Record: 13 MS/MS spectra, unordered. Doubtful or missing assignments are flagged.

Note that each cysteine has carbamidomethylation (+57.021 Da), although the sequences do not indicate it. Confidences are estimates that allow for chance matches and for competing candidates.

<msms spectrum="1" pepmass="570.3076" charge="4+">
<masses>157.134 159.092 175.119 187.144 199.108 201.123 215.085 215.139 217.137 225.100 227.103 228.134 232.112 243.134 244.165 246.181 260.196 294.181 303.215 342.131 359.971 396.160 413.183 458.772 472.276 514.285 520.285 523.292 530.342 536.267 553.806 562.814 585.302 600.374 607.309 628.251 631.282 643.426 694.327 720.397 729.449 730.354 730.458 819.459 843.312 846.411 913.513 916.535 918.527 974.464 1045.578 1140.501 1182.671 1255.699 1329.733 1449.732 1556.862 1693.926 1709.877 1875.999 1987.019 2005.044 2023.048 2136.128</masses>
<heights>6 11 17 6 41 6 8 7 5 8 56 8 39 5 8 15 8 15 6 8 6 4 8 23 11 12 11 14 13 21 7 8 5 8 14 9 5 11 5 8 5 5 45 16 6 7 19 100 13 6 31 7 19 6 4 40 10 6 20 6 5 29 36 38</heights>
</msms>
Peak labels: 246.181 (y(2) +VK), 472.276 (y(4) +PE), 600.374 (y(5) +K), 1182.671 (y(10)), 1329.733 (y(11) +F), 1556.862 (y(13) +LN), 1693.926 (y(14) +H), 2023.048 (y(17) +EEA), 2136.128 (y(18) +I), 1875.999 (y(16)-H2O), 2005.044 (y(17)-H2O)
Potential peptides:
1) AAIEEAHLNFPEDLKKPEVK, low

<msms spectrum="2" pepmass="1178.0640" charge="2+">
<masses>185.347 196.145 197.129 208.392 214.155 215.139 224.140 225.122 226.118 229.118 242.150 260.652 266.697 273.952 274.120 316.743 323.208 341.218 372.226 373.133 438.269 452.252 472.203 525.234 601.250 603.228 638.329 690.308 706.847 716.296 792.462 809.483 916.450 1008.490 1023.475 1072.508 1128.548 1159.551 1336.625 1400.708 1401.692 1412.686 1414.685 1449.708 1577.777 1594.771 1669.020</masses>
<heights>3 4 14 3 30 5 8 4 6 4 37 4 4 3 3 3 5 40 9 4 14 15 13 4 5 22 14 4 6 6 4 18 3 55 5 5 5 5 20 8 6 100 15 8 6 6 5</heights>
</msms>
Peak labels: 452.252 (y(4)), 638.329 (y(5) +W), 1008.490 (y(8) +PSW), 1336.625 (y(11) +EAQ), 1449.708 (y(12) +I), 1577.777 (y(13) +Q)
Potential peptides:
1) SDVTM[Oxidation]DLQIEAQPSWWSFAK, medium

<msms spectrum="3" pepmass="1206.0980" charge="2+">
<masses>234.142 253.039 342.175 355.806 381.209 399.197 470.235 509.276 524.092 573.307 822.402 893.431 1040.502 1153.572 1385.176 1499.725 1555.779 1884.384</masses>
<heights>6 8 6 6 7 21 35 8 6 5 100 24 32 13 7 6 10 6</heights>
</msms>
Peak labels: 234.142 (y(2) +SK), 381.209 (y(3) +F), 509.276 (y(5) +GA), 822.402 (y(8) +PTD), 893.431 (y(9) +A), 1040.502 (y(10) +F), 1153.572 (y(11) +I), 1555.779 (y(15)), 342.175 (b(4)), 399.197 (b(5) +G), 470.235 (b(6) +A)
Potential peptides:
1) [Carbamyl]-AGLGGALSGEGPFTIFAPTDGAFSK, low

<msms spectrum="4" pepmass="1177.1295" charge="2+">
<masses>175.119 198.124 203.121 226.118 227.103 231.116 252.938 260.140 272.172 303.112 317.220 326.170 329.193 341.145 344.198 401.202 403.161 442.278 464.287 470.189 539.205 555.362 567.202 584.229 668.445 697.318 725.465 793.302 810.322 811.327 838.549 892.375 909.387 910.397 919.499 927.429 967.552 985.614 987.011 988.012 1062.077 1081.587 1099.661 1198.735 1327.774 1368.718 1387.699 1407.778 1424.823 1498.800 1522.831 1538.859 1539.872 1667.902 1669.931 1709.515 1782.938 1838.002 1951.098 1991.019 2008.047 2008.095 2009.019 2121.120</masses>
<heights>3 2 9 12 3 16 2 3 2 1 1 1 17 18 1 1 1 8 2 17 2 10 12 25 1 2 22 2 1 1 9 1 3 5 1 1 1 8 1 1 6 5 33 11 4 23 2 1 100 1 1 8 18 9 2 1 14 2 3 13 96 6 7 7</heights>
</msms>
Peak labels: 175.119 (y(1) +R), 272.172 (y(2) +P), 329.193 (y(3) +G), 442.278 (y(4) +I), 555.362 (y(5) +L), 668.445 (y(6) +L), 725.465 (y(7) +G), 838.549 (y(8) +I), 985.614 (y(9) +F), 1099.661 (y(10) +N), 1198.735 (y(11) +V), 1327.774 (y(12) +E), 1424.823 (y(13) +P), 1538.859 (y(14) +N), 1667.902 (y(15) +E), 1782.938 (y(16) +D), 2008.047 (y(18) +PQ), 2121.120 (y(19) +I), 231.116 (b(2) +VM), 344.198 (b(3) +I), 927.429 (b(8)), 1991.019 (y(18)-NH3), 910.397 (b(8)-NH3), 203.121 (a(2)), 198.124 (internal PQ-CO), 226.118 (internal PQ), 227.103 (internal PE), 326.170 (internal PEV), 341.145 (internal PQD), 470.189 (internal PQDE), 584.229 (internal PQDEN), 1539.872 (y(14) M+1)
Potential peptides:
1) VMIPQDENPEVNFIGLLIGPR selected as M+2, high
Matched intensity: 84%; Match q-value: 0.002

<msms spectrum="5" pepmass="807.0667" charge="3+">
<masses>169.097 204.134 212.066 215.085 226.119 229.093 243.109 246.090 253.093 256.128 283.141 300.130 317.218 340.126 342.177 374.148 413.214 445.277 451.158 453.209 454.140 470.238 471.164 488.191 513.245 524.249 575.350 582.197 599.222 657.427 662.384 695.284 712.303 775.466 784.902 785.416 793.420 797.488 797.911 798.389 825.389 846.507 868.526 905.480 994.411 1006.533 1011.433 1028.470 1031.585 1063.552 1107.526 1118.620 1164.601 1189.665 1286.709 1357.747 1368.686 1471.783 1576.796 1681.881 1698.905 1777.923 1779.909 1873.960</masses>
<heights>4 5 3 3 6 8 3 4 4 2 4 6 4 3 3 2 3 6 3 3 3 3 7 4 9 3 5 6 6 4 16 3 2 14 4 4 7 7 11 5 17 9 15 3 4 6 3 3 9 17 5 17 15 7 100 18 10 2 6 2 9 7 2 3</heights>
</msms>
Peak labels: 575.350 (y(5)), 662.384 (y(6) +S), 775.466 (y(7) +L), 846.507 (y(8) +A), 1006.533 (y(9) +C), 1063.552 (y(10) +G), 1164.601 (y(11) +T), 1368.686 (y(13) +GF), 513.245 (b(4)), 825.389 (b(7) +PSQ), 1107.526 (b(10) +PQG), 1576.796 (y(15)-NH3), 453.209 (b(8)-NH3++), 283.141 (internal PQG)
Potential peptides:
1) FLHDPSQPQGFTGCALSSTIVR selected as M+1, high
Matched intensity: 28%; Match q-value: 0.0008

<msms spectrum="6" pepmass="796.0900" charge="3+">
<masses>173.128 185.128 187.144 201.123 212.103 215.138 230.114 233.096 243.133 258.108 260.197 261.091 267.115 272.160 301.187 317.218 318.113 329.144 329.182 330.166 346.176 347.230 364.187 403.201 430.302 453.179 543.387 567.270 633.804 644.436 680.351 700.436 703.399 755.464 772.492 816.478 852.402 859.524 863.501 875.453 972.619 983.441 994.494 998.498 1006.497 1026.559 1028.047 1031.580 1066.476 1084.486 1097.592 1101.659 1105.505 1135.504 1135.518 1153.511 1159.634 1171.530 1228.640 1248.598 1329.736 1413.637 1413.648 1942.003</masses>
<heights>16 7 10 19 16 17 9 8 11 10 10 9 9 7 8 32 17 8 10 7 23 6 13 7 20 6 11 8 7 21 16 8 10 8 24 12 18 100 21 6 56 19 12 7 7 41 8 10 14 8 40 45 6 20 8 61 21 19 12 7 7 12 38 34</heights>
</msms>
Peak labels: 260.197 (y(2) +LK), 317.218 (y(3) +G), 430.302 (y(4) +L), 543.387 (y(5) +L), 644.436 (y(6) +T), 772.492 (y(7) +Q), 859.524 (y(8) +S), 1101.659 (y(10) +EI), 185.128 (b(2) +LA), 567.270 (b(5) +MNH), 680.351 (b(6) +L), 852.402 (b(8) +GD), 983.441 (b(9) +M), 1084.486 (b(10) +T), 1171.530 (b(11) +S), 1413.648 (b(13) +LE), 755.464 (y(7)-NH3), 1066.476 (b(10)-H2O), 1153.511 (b(11)-H2O), 633.804 (b(12)-H2O++), 173.128 (internal SL-CO), 187.144 (internal TL-CO), 201.123 (internal SL), 212.103 (internal QT-H2O), 215.138 (internal TL), 230.114 (internal QT), 233.096 (internal MT), 243.133 (internal LE), 329.182 (internal ISQ), 330.166 (internal SLE)
Potential peptides:
1) LAMNHLGDMTSLEISQTLLGLK selected as M+1, high
Matched intensity: 55%; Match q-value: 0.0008

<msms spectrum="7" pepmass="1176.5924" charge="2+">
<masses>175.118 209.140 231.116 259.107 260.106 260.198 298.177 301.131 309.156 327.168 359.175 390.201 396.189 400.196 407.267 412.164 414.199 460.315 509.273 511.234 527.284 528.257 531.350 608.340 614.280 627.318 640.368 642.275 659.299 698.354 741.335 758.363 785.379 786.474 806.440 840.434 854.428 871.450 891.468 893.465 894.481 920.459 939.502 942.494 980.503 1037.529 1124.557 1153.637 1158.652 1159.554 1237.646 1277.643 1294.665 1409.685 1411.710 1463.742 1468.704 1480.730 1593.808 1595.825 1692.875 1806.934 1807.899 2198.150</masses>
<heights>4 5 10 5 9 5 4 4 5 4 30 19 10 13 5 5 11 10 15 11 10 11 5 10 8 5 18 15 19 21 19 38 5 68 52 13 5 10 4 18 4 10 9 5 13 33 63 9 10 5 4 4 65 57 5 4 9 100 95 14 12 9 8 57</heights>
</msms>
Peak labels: 260.198 (y(2) +IK), 407.267 (y(3) +F), 608.340 (y(5) +SN), 806.440 (y(7) +PT), 893.465 (y(8) +S), 980.503 (y(9) +S), 1037.529 (y(10) +G), 1124.557 (y(11) +S), 1237.646 (y(12) +L), 1294.665 (y(13) +G), 1409.685 (y(14) +D), 1480.730 (y(15) +A), 1593.808 (y(16) +L), 1692.875 (y(17) +V), 1806.934 (y(18) +N), 231.116 (b(2) +VM), 359.175 (b(3) +Q), 659.299 (b(5) +WN), 758.363 (b(6) +V), 871.450 (b(7) +L), 942.494 (b(8) +A), 1277.643 (y(13)-NH3), 642.275 (b(5)-NH3), 741.335 (b(6)-NH3), 854.428 (b(7)-NH3), 260.106 (internal MQ), 301.131 (internal WN), 400.196 (internal WNV), 528.257 (internal QWNV)
Potential peptides:
1) VMQWNVLADGLSGSSPTSNFIK selected as M+1, high
Matched intensity: 64%; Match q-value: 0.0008

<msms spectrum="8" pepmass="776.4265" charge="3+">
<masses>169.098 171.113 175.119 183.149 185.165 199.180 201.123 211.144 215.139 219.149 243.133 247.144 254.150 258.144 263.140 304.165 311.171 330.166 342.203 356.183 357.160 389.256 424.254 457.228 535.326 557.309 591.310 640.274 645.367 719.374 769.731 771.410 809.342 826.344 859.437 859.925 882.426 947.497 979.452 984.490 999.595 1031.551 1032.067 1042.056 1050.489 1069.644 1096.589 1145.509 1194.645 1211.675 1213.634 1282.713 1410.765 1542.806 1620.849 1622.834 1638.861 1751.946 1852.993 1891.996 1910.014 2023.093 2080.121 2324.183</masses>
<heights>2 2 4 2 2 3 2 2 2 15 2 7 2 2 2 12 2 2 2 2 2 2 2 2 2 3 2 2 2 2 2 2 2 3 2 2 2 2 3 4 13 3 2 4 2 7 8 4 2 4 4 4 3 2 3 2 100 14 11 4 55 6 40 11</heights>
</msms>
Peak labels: 175.119 (y(1) +R), 999.595 (y(8)), 1211.675 (y(10) +PD), 1282.713 (y(11) +A), 1410.765 (y(12) +Q), 771.410 (y(13)++ +M), 1638.861 (y(14) +P), 1751.946 (y(15) +L), 1852.993 (y(16) +T), 1910.014 (y(17) +G), 2023.093 (y(18) +L), 2080.121 (y(19) +G), 247.144 (b(2) +FV), 304.165 (b(3) +G), 1620.849 (y(14)-H2O), 1891.996 (y(17)-H2O), 1031.551 (y(19)-H2O++), 557.309 (b(6)-H2O), 219.149 (a(2)), 169.098 (internal AP), 171.113 (internal GL), 183.149 (internal LP-CO), 211.144 (internal LP), 215.139 (internal TL), 243.133 (internal LE), 357.160 (internal PMQ), 640.274 (internal PMQAPD)
Potential peptides:
1) FVGLGTLPMQAPDLALEELRR selected as M+1, high
Matched intensity: 75%; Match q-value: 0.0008

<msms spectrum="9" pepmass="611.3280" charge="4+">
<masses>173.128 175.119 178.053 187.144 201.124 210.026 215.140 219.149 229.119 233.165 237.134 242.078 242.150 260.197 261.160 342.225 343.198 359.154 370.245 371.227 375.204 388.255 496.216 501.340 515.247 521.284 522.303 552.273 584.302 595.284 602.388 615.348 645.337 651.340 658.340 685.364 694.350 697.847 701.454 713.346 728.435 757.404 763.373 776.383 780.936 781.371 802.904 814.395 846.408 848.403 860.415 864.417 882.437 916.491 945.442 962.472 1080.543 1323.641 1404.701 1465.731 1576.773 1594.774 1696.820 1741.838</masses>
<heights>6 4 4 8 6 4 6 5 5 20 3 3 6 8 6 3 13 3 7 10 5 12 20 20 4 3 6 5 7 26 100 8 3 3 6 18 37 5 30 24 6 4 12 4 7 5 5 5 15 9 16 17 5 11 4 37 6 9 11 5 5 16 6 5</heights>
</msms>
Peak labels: 260.197 (y(2) +LK), 388.255 (y(3) +Q), 501.340 (y(4) +I), 602.388 (y(5) +T), 701.454 (y(6) +V), 780.936 (y(14)++), 359.154 (b(3) +[Carbamyl]-SEV), 496.216 (b(4) +H), 595.284 (b(5) +V), 694.350 (b(6) +V), 882.437 (b(8) +ST), 1080.543 (b(10) +PT), 1323.641 (b(12) +KD), 697.847 (b(13)++ +A), 1465.731 (b(14) +A), 1594.774 (b(15) +E), 1741.838 (b(16) +F), 370.245 (y(3)-H2O), 371.227 (y(3)-NH3), 342.225 (y(6)-H2O++), 242.078 (b(2)-H2O), 763.373 (b(7)-H2O), 864.417 (b(8)-H2O), 1576.773 (b(15)-H2O), 962.472 (b(18)-H2O++), 173.128 (internal VT-CO), 187.144 (internal TI-CO), 201.124 (internal VT), 215.140 (internal TI), 229.119 (internal EV), 237.134 (internal VH), 242.150 (internal IQ), 343.198 (internal TIQ), 584.302 (internal PTKDAA)
Potential peptides:
1) [Carbamyl]-SEVHVVSTPTKDAAEFVTIQLK, fairly high
Matched intensity: 67%; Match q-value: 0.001

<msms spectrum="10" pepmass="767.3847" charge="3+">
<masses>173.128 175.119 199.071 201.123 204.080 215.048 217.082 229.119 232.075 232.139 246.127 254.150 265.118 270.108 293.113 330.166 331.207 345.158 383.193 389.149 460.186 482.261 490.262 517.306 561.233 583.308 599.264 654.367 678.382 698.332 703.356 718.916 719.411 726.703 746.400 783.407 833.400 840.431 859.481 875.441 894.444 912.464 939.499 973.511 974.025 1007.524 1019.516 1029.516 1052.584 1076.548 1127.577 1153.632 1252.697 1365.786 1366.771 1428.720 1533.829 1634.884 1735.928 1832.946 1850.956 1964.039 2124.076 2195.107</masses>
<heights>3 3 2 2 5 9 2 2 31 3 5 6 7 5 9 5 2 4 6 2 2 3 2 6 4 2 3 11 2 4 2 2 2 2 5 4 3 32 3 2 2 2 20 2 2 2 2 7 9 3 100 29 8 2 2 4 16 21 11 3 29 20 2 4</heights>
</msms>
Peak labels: 746.400 (y(7)), 859.481 (y(8) +L), 1019.516 (y(9) +C), 1076.548 (y(10) +G), 894.444 (y(17)++), 201.123 (b(2) +TV), 173.128 (a(2))
Potential peptides:
1) TVGVVGNQPTEAAGCLDINASVK, medium

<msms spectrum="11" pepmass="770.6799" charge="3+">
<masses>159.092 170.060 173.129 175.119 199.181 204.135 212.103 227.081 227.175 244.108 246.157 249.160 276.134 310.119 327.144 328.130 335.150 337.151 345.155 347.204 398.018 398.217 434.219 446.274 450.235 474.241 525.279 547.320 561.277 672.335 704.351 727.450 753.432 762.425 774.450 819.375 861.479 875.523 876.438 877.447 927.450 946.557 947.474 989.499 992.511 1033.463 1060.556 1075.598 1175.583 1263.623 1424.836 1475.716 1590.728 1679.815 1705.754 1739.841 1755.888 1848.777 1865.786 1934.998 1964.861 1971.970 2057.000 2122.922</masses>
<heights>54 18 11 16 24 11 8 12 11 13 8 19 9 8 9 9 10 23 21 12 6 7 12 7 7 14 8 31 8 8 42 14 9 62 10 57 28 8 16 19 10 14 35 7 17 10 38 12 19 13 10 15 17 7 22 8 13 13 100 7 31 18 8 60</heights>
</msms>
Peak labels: 175.119 (y(1) +R), 246.157 (y(2) +A), 347.204 (y(3) +T), 446.274 (y(4) +V), 547.320 (y(5) +T), 774.450 (y(7) +NI), 861.479 (y(8) +S), 227.175 (b(2) +LI), 1865.786 (y(16)-H2O), 199.181 (a(2))
Potential peptides:
1) LIEAEDNMNCQMSNITVTAR, fairly high
Matched intensity: 21%; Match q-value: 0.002

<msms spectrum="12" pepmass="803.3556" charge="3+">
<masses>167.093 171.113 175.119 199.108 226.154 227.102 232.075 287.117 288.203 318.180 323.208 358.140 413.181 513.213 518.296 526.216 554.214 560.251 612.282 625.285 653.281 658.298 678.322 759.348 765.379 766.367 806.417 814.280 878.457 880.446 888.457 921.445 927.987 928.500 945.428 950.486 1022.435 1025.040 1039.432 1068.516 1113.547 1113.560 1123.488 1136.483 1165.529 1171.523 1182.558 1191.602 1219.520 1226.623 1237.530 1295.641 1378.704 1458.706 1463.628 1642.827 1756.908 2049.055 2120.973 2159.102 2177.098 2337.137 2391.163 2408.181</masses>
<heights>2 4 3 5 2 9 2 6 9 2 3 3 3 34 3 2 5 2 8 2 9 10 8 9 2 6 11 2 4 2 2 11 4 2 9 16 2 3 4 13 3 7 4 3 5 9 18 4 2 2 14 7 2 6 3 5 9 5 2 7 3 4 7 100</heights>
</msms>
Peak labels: 287.117 (y(2) +MH), 513.213 (y(4) +PE), 612.282 (y(5) +V), 759.348 (y(6) +F), 945.428 (y(7) +W), 1171.523 (y(9) +PE), 199.108 (b(2) +TP), 765.379 (b(7)), 1123.488 (b(11)), 1237.530 (b(12) +N), 1463.628 (b(14) +PE), 1219.520 (b(12)-H2O), 171.113 (a(2)), 323.208 (internal PPK), 358.140 (internal PEM), 413.181 (internal PEW), 560.251 (internal PEWF)
Potential peptides:
1) TPPKPEDDGGENPEWFVPEMH, fairly high
Matched intensity: 26%; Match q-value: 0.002

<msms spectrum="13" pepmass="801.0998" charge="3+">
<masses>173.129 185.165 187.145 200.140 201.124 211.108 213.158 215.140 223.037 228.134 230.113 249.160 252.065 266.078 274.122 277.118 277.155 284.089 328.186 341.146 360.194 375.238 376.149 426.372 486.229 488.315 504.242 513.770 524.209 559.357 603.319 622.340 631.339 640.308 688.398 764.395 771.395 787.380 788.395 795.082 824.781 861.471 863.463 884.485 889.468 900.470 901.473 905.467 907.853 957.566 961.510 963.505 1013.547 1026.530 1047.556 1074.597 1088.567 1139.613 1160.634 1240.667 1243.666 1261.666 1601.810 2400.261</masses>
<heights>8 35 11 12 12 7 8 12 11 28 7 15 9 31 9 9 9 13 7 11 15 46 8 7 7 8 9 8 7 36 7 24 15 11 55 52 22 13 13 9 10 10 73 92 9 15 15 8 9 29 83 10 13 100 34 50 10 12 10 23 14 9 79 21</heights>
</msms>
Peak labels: 764.395 (y(6)), 863.463 (y(7) +V), 1026.530 (y(8) +Y), 513.770 (y(8)++), 1139.613 (y(9) +L), 1240.667 (y(10) +T), 771.395 (b(7)), 884.485 (b(8) +I), 1047.556 (b(9) +Y), 1160.634 (b(10) +L), 1261.666 (b(11) +T), 631.339 (b(11)++), 640.308 (b(6)-H2O), 1243.666 (b(11)-H2O), 622.340 (b(11)-H2O++), 795.082 (precursor-NH3+++)
Potential peptides:
1) SEADRVLIYLTLYVSECLKK selected as M+1, fairly high
Matched intensity: 37%; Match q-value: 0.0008

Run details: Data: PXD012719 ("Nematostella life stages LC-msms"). The specimen is from Nematostella vectensis. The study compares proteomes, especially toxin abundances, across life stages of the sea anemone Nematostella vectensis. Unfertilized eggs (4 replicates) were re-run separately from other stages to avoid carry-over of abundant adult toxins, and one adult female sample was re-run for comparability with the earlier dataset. Protein cleavage by trypsin. Tandem mass spectra were obtained on Q Exactive. Fragment m/z values are singly charged equivalents where a charge could be assigned, and as recorded otherwise.